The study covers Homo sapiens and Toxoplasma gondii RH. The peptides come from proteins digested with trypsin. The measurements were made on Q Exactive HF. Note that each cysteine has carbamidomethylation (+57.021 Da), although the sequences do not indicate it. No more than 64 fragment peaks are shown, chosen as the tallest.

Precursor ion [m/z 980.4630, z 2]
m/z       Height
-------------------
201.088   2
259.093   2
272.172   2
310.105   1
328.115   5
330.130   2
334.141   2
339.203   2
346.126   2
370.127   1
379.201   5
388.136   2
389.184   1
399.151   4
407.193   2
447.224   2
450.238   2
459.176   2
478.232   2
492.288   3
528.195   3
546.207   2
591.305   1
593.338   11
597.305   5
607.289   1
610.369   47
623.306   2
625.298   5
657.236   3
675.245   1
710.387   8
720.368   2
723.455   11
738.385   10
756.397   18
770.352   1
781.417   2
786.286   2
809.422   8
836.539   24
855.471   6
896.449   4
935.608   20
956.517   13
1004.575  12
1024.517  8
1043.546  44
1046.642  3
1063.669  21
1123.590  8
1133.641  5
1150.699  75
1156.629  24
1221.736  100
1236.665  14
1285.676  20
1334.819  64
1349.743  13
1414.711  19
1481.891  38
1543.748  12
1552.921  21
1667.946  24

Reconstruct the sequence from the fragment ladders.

Precursor m/z 980.4630, charge 2+, neutral mass 1958.911 Da.

The y-ion series, read from the C-terminus, with a start of 19.018 (water plus a proton):
y ion 379.201: +360.183 = an unassigned stretch
y ion 492.288: +113.087 = L/I
y ion 593.338: +101.050 = T
y ion 756.397: +163.059 = Y
y ion 855.471: +99.074 = V
y ion 956.517: +101.046 = T
y ion 1043.546: +87.029 = S
y ion 1156.629: +113.083 = L/I
y ion 1285.676: +129.047 = E
y ion 1414.711: +129.035 = E
y ion 1543.748: +129.037 = E
Last y ion to MH+: 416.17 = an unassigned stretch

The b-ion series, read from the N-terminus, with a start of 1.007 (one proton):
b ion 346.126: +345.119 = an unassigned stretch
b ion 546.207: +200.081 = a gap (could be A + E, in either order)
b ion 675.245: +129.038 = E

b 346.126 plus y 1543.748 differs from the neutral mass plus two protons by 71.05 = A

Result: [gap 345.119]AEEELSTVYTL[gap 360.183], incomplete where a mass is shown. L stands for leucine or isoleucine, which have the same mass.

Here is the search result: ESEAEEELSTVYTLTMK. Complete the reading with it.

345.119: ESE, 345.117 by calculation
360.183: TMK, 360.183 by calculation
The whole peptide comes to 1958.903 Da, against 1958.911 measured.

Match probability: 0.98
Fragment assignments: 328.12 b3-H2O | 330.13 internal EAE | 346.13 b3 | 370.13 internal EEE-H2O | 379.20 y3 | 388.14 internal EEE | 399.15 b4-H2O | 459.18 internal EAEE | 492.29 y4 | 528.20 b5-H2O | 546.21 b5 | 593.34 y5 | 657.24 b6-H2O | 675.25 b6 | 738.39 y6-H2O | 756.40 y6 | 786.29 b7-H2O | 855.47 y7 | 956.52 y8 | 1043.55 y9 | 1156.63 y10 | 1285.68 y11 | 1414.71 y12 | 1543.75 y13